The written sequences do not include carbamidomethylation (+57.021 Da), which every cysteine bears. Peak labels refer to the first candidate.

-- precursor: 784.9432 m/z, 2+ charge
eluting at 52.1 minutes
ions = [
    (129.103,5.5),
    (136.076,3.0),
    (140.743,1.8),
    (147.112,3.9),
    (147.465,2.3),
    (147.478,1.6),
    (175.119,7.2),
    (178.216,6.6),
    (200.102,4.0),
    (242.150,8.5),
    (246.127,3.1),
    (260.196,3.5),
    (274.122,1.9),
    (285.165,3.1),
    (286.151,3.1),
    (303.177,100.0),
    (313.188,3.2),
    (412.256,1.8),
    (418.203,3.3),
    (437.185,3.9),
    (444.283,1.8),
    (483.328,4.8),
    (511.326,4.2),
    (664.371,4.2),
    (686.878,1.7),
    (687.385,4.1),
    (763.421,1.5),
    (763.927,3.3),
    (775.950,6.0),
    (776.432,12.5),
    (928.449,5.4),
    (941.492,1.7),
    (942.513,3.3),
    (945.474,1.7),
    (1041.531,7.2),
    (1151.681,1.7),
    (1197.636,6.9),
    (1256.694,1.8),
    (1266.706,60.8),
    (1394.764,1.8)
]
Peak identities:
y2 303.18
b12 1266.71
p-NH3++ 776.43
b3 242.15
y8-NH3 1041.53
y1 175.12
y7-NH3 928.45
a6 483.33
b6 511.33
y11++ 664.37
y5 687.39
y3 418.20
y2-NH3 286.15
y2-H2O 285.17
b5 412.26
b13 1394.76
b11 1151.68
y7 945.47
Sequence: AGLLGVLEELRDQR
Confidence: very strong
Could also be: none
Mods: none; Elemental formula: C67H117N21O22; Share of listed intensity explained: 77%; Bond coverage: 8 of 13; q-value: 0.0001; Order not shown by the fragments: A1-L3, L4-G5, L10-R11

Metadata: The sample: run type: standard; material: synthetic tryptic peptide pool. Acquisition details: instrument Orbitrap Fusion ETD, fragmentation HCD. No biological sample was used; the peptides were synthesised.